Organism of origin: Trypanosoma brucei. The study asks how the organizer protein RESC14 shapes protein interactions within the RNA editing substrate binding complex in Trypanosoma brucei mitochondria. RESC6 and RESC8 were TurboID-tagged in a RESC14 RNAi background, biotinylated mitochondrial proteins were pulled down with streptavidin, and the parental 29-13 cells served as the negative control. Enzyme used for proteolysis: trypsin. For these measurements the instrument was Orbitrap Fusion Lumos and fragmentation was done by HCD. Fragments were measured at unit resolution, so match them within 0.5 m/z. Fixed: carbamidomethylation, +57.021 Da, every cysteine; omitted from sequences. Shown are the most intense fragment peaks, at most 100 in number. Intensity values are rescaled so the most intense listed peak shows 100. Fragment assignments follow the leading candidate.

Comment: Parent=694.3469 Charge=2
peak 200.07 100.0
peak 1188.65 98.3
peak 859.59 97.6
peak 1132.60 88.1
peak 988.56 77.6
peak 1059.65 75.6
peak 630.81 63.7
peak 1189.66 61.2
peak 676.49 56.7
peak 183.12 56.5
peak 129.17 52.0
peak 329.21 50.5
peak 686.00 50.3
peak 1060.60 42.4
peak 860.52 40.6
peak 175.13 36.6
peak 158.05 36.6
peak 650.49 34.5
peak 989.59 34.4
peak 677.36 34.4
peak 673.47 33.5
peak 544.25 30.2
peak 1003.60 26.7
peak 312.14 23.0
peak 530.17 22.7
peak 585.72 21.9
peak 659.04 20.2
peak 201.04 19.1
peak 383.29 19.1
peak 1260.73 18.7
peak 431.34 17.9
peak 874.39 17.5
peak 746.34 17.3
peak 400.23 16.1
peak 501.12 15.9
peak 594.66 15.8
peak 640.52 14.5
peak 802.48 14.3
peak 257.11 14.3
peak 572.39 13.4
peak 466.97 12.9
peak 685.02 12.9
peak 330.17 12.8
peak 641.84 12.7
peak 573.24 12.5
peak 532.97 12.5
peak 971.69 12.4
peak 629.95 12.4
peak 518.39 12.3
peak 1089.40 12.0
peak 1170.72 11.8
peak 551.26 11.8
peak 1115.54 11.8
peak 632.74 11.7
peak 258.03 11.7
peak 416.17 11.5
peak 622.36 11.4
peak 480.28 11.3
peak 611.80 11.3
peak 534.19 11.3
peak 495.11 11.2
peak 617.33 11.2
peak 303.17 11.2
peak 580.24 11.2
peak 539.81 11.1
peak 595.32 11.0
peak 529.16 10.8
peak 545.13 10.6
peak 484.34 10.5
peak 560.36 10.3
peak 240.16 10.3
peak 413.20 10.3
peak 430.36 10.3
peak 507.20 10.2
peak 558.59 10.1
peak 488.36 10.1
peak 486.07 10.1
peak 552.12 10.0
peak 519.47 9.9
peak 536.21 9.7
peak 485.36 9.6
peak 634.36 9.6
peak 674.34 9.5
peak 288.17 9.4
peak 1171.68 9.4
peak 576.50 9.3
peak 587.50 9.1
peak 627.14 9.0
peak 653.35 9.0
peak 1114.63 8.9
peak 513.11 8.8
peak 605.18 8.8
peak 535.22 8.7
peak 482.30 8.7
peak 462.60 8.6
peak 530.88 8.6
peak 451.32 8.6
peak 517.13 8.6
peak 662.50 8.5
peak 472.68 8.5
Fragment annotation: 175.13: y1 | 303.17: y2 | 431.34: y3 | 544.25: y4 | 673.47: y5 | 802.48: y6 | 859.59: y7 | 430.36: y7^2 | 988.56: y8 | 1059.65: y9 | 1188.65: y10 | 659.04: y11^2 | 200.07: b2 | 329.21: b3 | 400.23: b4 | 529.16: b5 | 183.12: b2-NH3 | 312.14: b3-NH3 | 383.29: b4-NH3 | 545.13: y4 isotope | 674.34: y5 isotope | 860.52: y7 isotope | 989.59: y8 isotope | 1060.60: y9 isotope | 1189.66: y10 isotope
Leading candidate: AQEAEGEEIQKR
Conf.: 99%
PTMs: none; Formula: C56H94N18O23; Precursor error: +3.8 ppm; Intensity explained: 45%; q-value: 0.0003; Protein match: Paraflagellar rod component Par4, putative (Tb05.45E22.830, Q57Z01); Position in protein: 26-37; Species: Trypanosoma brucei